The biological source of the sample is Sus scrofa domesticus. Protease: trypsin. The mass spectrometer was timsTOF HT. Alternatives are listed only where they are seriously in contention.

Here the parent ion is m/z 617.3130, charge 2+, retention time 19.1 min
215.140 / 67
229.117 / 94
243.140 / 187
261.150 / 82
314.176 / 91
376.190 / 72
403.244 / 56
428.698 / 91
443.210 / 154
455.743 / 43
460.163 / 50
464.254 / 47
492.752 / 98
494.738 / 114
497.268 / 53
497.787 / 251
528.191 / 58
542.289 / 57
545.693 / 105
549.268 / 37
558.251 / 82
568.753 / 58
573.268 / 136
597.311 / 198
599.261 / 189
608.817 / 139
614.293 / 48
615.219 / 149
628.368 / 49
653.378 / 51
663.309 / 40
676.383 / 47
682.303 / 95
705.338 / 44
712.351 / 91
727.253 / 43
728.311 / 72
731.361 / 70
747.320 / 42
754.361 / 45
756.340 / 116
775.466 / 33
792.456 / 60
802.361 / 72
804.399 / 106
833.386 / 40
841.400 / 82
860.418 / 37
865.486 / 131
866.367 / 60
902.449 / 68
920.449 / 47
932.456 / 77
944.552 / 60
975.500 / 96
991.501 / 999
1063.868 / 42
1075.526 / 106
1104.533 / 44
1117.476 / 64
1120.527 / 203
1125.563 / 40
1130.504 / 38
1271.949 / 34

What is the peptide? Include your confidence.
  IEAEDTSLLDK 99%

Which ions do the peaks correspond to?
y6: 676.383
y8: 920.449
y9: 991.501
y10: 1120.527
b4: 443.210
y8-18: 902.449
b7-18: 728.311
a2: 215.140

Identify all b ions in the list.
b4.

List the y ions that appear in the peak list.
y6, y8, y9 and y10.

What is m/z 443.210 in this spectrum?
You are looking at b4 at m/z 443.210, which corresponds to the first 4 residues (IEAE), charge 1+.

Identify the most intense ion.
m/z: 991.501 | Ion: y9 | Description: the last 9 residues (AEDTSLLDK), charge 1+